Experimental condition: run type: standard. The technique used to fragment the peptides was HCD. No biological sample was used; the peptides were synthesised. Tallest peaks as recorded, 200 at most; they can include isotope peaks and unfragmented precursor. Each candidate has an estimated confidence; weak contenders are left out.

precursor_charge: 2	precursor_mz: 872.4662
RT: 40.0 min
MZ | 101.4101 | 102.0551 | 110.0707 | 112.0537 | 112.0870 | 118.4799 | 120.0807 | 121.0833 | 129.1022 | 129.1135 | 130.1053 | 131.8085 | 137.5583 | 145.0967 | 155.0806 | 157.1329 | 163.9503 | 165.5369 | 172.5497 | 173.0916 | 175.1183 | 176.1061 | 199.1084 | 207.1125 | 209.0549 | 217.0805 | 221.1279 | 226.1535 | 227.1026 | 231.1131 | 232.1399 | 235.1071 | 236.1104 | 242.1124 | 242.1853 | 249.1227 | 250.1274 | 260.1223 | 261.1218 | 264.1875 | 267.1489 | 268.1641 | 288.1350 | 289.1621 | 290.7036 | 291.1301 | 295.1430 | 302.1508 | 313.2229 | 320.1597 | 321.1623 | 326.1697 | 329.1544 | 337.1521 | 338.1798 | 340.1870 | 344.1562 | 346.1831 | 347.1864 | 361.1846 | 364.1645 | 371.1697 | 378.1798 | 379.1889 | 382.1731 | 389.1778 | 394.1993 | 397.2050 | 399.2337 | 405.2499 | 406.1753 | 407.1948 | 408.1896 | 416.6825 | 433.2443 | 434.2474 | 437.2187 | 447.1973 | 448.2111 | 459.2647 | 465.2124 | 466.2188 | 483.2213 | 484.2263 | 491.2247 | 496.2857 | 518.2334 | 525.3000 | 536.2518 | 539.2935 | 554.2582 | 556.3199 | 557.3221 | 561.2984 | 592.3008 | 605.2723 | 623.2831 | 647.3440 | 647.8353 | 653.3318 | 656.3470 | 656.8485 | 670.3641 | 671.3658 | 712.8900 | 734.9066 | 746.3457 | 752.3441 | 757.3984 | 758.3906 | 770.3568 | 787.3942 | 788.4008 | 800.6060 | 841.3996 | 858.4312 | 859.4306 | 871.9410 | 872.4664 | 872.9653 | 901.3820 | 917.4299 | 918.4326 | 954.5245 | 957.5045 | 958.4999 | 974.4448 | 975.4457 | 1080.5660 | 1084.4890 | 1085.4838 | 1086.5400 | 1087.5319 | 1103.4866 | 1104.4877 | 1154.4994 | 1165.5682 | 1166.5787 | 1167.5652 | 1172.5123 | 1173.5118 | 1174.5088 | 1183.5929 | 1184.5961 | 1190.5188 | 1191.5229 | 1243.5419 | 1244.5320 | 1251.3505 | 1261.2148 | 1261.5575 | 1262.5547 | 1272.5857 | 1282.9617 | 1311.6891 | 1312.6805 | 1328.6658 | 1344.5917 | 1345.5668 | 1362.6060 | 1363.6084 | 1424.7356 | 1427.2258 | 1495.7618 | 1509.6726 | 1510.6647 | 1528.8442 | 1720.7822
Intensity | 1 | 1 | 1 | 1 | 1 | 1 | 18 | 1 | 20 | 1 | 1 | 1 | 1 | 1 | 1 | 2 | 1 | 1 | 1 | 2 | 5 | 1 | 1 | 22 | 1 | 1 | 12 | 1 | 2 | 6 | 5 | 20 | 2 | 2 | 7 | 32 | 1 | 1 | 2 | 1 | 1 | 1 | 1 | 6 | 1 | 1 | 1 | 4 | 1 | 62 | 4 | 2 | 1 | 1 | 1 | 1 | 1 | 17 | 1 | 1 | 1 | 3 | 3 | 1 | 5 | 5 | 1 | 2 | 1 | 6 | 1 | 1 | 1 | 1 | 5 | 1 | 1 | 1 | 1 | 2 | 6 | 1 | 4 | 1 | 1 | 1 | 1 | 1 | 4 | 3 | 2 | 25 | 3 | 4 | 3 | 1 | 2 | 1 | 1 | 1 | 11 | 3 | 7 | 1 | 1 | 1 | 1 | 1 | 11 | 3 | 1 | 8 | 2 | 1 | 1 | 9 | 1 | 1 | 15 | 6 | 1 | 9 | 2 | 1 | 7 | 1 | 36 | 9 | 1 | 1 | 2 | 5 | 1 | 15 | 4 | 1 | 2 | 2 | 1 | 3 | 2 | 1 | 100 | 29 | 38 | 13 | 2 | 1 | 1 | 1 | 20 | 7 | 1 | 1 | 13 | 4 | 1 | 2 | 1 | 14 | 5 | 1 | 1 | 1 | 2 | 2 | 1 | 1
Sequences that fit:
1. TFAIKPEVAPELSEGR, 99%
Formula: C78H126N20O25
Calculated monoisotopic mass: 1742.9203 Da
Mass error: -1.4 ppm
Explained intensity: 48%
Backbone bonds with an ion: 13 of 15
Precursor neutral mass: 1742.918 Da
Residues whose order the peaks leave open: T1-F2, P10-E11
Assignments:
102.0551 → imm. E
112.0870 → imm. R-NH3
120.0807 → imm. F
121.0833 → imm. F isotope
129.1135 → imm. R
175.1183 → y1+
199.1084 → int. PE-CO
217.0805 → int. SE
221.1279 → a2+
226.1535 → int. KP
227.1026 → int. PE
231.1131 → b2-H2O+
232.1399 → y2+
242.1853 → int. IK
249.1227 → b2+
250.1274 → b2+ isotope
268.1641 → int. VAP
302.1508 → b3-H2O+
313.2229 → int. AIK
320.1597 → b3+
321.1623 → b3+ isotope
326.1697 → int. PEV
340.1870 → int. PEL
344.1562 → y3-NH3+
361.1846 → y3+
397.2050 → int. PEVA
405.2499 → a4+
433.2443 → b4+
434.2474 → b4+ isotope
448.2111 → y4+
561.2984 → y5+
592.3008 → y11++
647.3440 → y12-H2O++
647.8353 → y12-NH3++
656.3470 → y12++
656.8485 → y12++ isotope
712.8900 → y13++
787.3942 → y7+
788.4008 → y7+ isotope
841.3996 → y8-NH3+
858.4312 → y8+
859.4306 → y8+ isotope
872.4664 → p++
872.9653 → p++ isotope
957.5045 → y9+
958.4999 → y9+ isotope
1086.5400 → y10+
1183.5929 → y11+
1184.5961 → y11+ isotope
1311.6891 → y12+
1495.7618 → b14-NH3+